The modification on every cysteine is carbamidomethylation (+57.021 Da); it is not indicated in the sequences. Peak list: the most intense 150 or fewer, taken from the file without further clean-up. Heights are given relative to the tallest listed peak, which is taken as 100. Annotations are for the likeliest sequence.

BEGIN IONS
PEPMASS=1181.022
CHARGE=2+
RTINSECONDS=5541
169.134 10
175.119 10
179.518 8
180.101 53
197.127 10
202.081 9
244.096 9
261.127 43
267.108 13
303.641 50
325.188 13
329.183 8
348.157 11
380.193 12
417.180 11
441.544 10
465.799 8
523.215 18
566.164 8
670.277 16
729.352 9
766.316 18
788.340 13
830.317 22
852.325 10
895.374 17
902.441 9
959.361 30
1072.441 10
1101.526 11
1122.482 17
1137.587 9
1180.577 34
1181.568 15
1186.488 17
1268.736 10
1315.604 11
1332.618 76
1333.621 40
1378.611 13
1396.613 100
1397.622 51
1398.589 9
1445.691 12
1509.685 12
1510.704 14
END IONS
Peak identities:
ion	m/z
b2-CH4SO	197.127
internal-SN	202.081
b2	261.127
b3	348.157
b4-H2O	417.180
y4	523.215
y5	670.277
y6-CH4SO	766.316
b8-CH4SO	788.340
y6	830.317
b8	852.325
y7	959.361
y8	1072.441
y9-CH4SO	1122.482
y9	1186.488
y11-CH4SO	1332.618
y11-CH4SO M+1	1333.621
y11-H2O	1378.611
y11	1396.613
y11 M+1	1397.622
y12	1509.685
Possible peptides:
1) LM[+15.9949]SSNSTDLPLNIECFM[+15.9949]NDK: 99%
PTMs: oxidation on M2 and oxidation on M17
Calculated monoisotopic mass: 2360.0334 Da
Protein match: Heat shock protein 105 kDa (HSPH1, Q92598)
Neutral mass: 2360.029 Da

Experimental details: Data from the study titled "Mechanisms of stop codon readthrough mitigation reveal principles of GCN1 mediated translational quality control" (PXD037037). Species in the dataset: Caenorhabditis elegans and Homo sapiens. The digestion used trypsin. The instrument was Q Exactive HF, and the fragmentation method was HCD.